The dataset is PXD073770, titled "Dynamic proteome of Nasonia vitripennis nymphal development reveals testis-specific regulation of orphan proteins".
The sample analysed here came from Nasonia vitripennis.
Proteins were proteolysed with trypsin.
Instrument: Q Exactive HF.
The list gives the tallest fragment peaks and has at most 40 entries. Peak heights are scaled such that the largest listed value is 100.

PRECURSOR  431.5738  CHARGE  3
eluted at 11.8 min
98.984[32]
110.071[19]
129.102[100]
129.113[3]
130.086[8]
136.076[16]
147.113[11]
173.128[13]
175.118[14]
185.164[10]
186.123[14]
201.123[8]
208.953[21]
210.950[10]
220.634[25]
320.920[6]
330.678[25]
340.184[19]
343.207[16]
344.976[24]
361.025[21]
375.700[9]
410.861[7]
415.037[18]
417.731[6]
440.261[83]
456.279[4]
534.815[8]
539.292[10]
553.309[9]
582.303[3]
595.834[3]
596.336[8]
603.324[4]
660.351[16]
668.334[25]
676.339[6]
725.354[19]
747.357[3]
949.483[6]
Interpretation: RPLGEDGKPPAR (prob. 0.99)
Modified residues: none
Formula: C55H93N19O17
Theoretical neutral mass: 1291.6997 Da
Precursor mass error: -0.1 ppm
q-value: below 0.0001
Precursor neutral mass: 1291.700 Da
Peak assignments:
175.118,y(1)
343.207,y(3)
440.261,y(4)
220.634,y(4)^2+
553.309,b(5)
668.334,b(6)
725.354,b(7)
129.113,a(1)